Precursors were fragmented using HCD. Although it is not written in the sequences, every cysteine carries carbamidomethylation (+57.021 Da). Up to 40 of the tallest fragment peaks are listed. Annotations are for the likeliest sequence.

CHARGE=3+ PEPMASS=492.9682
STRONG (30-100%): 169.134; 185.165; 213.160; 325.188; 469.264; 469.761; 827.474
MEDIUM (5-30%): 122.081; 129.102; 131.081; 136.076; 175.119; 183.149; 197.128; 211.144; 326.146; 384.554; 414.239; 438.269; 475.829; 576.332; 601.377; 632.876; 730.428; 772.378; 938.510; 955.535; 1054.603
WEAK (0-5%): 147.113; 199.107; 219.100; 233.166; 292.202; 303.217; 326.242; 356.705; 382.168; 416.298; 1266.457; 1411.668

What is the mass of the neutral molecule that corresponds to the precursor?
1475.883 Da, obtained as 3 × (m/z − 1.00728).

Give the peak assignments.
y1 (175.119), y2 (303.217), y3 (416.298), y5 (601.377), y6 (730.428), y7 (827.474), y7++ (414.239), y8 (955.535), y9 (1054.603), y10++ (576.332), y10+++ (384.554), y11++ (632.876), b2 (213.160), b3 (326.242), y6-H2O++ (356.705), y8-NH3 (938.510), y8-H2O++ (469.264), y8-NH3++ (469.761), a2 (185.165), int(PV-CO) (169.134), int(LP-CO) (183.149), int(PV) (197.128), int(LP) (211.144), int(PVQ) (325.188), int(LPVQ) (438.269)

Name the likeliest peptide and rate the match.
LVLPVQPENALKR (confident, 99%)